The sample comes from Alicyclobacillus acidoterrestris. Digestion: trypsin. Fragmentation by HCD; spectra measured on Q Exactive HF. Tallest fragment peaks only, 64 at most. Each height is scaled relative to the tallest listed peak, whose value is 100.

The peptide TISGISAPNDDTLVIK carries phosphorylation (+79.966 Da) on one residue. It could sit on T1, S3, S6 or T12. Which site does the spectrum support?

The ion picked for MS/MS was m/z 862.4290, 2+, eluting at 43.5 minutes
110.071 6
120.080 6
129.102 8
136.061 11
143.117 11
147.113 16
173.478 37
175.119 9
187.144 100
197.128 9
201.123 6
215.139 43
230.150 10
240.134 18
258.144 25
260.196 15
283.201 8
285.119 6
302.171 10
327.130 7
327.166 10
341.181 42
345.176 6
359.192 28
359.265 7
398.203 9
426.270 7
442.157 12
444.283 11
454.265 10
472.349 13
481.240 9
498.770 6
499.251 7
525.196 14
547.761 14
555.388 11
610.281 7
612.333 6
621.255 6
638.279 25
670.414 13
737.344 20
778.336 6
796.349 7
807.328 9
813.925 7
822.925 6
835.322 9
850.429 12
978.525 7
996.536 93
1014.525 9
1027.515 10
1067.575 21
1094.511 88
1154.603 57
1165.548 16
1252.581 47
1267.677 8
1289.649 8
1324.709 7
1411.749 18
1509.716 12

Supporting ion data: y9(2+) at 547.761, y9 at 1094.511 and y10 at 1165.548. Fit: T12, not S6. T12 accounts for b4 at 359.192, y9 at 1094.511 and y11 at 1252.581, which S3 cannot do. There is a fit between b2 at 215.139, y9 at 1094.511 and y11 at 1252.581 and T12, and none between b2 at 215.139, y9 at 1094.511 and y11 at 1252.581 and T1. The modification sits at T12, so the peptide is TISGISAPNDDT(ph)LVIK.

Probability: 99%
Interpreted peaks:
147.11 y1 +K
260.20 y2 +I
359.27 y3 +V
472.35 y4 +L
1094.51 y9
547.76 y9(2+)
1165.55 y10 +A
1252.58 y11 +S
1509.72 y14 +SGI
215.14 b2 +TI
302.17 b3 +S
359.19 b4 +G
129.10 y1-18
555.39 y5-98
670.41 y6-98
996.54 y9-98
498.77 y9-98(2+)
1067.58 y10-98
1154.60 y11-98
1267.68 y12-98
1324.71 y13-98
1411.75 y14-98
197.13 b2-18
341.18 b4-18
454.27 b5-18
612.33 b7-18
187.14 a2
201.12 internal IS
240.13 internal ISG-18
258.14 internal ISG
327.13 internal PND
345.18 internal SGIS
442.16 internal PNDD